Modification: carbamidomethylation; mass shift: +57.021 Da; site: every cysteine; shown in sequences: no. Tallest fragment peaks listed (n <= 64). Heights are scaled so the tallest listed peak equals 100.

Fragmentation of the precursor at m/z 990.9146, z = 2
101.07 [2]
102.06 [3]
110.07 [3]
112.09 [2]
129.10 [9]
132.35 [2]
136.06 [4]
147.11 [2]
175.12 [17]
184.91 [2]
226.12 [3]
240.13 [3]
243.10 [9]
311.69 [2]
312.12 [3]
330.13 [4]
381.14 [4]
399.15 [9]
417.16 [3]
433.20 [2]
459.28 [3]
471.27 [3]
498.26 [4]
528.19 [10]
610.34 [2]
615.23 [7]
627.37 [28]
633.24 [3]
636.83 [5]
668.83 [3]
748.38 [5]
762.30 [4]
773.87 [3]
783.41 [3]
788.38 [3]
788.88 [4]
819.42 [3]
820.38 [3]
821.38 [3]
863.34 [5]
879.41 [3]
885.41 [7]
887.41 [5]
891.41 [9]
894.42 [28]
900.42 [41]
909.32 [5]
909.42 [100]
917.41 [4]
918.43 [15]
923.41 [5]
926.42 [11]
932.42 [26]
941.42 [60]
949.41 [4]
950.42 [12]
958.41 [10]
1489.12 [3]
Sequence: unidentified
Precursor neutral mass: 1979.815 Da

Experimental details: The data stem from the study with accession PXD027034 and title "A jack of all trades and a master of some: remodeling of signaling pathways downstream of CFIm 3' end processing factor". Sample species: Homo sapiens. Experimental condition: material: cultured cells (cell line). MS instrument: Q Exactive HF.